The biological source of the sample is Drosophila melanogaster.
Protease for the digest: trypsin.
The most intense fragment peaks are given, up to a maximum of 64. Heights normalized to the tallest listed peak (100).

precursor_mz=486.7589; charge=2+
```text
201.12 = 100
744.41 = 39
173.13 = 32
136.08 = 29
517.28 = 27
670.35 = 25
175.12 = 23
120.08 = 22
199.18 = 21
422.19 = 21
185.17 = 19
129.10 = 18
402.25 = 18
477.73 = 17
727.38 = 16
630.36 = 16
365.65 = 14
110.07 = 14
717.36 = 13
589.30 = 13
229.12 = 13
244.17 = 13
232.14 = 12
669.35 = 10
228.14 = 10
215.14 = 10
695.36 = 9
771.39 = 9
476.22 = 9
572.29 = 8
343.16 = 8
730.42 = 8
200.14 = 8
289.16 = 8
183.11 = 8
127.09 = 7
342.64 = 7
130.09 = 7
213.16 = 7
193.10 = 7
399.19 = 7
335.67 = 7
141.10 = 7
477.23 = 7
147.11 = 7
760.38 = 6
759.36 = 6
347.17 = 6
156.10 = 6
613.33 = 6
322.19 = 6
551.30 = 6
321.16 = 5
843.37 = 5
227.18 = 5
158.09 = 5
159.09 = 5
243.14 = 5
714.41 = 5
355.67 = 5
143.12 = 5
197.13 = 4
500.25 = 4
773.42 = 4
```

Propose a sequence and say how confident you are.
1. DINLDINR (near certain, 99%)

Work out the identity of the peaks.
158.09 y1-NH3 | 175.12 y1 | 201.12 a2 | 229.12 b2 | 289.16 y2 | 343.16 b3 | 402.25 y3 | 500.25 y4-NH3 | 517.28 y4 | 613.33 y5-NH3 | 630.36 y5 | 727.38 y6-NH3 | 744.41 y6

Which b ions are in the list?
b2 and b3.

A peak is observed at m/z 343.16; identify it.
m/z 343.16: b3, the first 3 residues (DIN), charge 1+.

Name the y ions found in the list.
y1, y2, y3, y4, y5 and y6.